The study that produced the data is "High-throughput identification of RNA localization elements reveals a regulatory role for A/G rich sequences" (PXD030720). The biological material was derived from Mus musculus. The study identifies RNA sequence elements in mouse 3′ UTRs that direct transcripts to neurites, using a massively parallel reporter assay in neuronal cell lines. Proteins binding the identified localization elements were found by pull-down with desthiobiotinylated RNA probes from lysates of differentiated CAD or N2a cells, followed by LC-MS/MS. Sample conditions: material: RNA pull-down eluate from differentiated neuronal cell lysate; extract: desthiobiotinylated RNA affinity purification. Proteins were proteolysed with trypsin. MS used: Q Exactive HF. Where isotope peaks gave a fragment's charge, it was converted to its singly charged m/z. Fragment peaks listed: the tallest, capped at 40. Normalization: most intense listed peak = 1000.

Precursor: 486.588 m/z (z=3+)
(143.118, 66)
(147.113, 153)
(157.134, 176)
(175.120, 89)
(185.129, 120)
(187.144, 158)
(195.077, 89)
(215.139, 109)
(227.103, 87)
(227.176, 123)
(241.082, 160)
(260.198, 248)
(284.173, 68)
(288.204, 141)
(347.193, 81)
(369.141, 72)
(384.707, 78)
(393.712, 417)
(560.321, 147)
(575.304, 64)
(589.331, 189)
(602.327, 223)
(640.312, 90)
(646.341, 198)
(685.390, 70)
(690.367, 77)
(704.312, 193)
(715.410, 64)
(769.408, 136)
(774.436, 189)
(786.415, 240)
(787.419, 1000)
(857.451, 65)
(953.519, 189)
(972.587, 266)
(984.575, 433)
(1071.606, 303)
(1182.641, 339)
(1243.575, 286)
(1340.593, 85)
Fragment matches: 147.11 y_1 +K; 347.19 y_3 +AE; 575.30 y_5 +EV; 646.34 y_6 +A; 984.58 y_9 +PVK[+14.0157]; 1071.61 y_10 +S; 1182.64 y_11-NH3; 241.08 b_2-H2O; 369.14 b_3-H2O
Putative peptide: EEQSPVK[+14.0157]AEVAEK
Certainty: very weak, 25%